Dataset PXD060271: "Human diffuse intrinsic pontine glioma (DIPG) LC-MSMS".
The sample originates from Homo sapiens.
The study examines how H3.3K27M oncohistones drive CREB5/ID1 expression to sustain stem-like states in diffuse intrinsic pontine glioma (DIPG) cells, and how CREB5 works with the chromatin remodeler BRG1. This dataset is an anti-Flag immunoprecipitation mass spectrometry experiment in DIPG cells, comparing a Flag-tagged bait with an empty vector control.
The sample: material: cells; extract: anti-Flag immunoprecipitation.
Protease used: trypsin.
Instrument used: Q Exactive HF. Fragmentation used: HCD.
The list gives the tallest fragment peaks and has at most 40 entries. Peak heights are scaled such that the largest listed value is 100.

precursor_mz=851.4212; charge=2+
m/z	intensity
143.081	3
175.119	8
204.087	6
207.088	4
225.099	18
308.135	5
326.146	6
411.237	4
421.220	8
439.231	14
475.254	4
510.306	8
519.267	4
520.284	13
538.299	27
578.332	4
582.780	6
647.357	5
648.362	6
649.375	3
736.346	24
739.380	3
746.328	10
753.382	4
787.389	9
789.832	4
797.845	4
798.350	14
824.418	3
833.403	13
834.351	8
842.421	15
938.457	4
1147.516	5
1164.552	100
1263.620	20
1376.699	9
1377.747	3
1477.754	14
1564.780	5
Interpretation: HSTIVPENAAHQGANR 99%
Modified residues: none
Theoretical neutral mass: 1700.8343 Da
Precursor mass error: -3.8 ppm
Bonds covered: 9 of 15
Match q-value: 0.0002
Neutral mass: 1700.828 Da
Peak assignments: [(175.119, "y1"), (753.382, "y7"), (824.418, "y8"), (938.457, "y9"), (1164.552, "y11"), (582.780, "y11(2+)"), (1263.620, "y12"), (1376.699, "y13"), (1477.754, "y14"), (739.380, "y14(2+)"), (1564.780, "y15"), (225.099, "b2"), (326.146, "b3"), (439.231, "b4"), (538.299, "b5"), (736.346, "y7-NH3"), (1147.516, "y11-NH3"), (207.088, "b2-H2O"), (308.135, "b3-H2O"), (421.220, "b4-H2O"), (520.284, "b5-H2O"), (411.237, "a4"), (510.306, "a5"), (842.421, "p-H2O(2+)"), (143.081, "int AA")]